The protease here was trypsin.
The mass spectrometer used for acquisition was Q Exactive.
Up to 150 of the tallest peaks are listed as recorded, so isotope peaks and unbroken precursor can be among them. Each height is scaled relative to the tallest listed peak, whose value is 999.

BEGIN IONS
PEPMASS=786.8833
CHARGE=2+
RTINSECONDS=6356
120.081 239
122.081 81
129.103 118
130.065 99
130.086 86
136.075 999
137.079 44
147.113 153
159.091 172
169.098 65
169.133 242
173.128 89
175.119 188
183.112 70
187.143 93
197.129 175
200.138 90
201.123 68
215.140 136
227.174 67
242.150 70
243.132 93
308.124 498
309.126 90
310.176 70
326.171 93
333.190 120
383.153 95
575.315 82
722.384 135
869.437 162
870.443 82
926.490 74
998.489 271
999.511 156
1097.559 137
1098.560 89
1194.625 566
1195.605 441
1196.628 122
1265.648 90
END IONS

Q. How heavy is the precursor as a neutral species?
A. With 1.00728 as the proton mass, (m/z − 1.00728) × 2 = 1571.752 Da.

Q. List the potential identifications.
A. SGYAPVEFFLEGTR (fairly high)

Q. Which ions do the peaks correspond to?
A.
175.119  y1
333.190  y3
575.315  y5
722.384  y6
869.437  y7
998.489  y8
1097.559  y9
1194.625  y10
1265.648  y11
308.124  b3
169.098  int. AP
169.133  int. PV-CO
197.129  int. PV
215.140  int. LE-CO
243.132  int. LE
326.171  int. PVE
120.081  imm. F
136.075  imm. Y
137.079  imm. Y isotope
309.126  b3 isotope
870.443  y7 isotope
1098.560  y9 isotope